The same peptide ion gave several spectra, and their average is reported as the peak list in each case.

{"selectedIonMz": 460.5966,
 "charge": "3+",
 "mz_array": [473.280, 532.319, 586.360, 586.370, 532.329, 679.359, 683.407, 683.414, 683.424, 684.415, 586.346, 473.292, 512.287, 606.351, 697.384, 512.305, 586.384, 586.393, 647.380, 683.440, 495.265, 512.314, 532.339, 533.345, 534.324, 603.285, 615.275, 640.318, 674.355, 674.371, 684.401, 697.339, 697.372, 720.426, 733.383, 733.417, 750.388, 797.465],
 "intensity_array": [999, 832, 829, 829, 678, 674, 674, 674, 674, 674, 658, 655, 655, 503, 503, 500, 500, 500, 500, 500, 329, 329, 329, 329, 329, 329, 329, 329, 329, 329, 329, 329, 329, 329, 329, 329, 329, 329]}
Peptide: QAQALAGGPLVQAR (highly likely)
Matched intensity: 25%; Residues the ladder does not order: Q1-L5, V11-R14
Annotated peaks:
  473.280 y4
  495.265 b5-NH3
  512.287 b5
  586.370 y5
  679.359 b8-H2O
  683.424 y6
  697.372 b8
  797.465 y8

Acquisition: Source species: Zea mays. The fragmentation method was CID.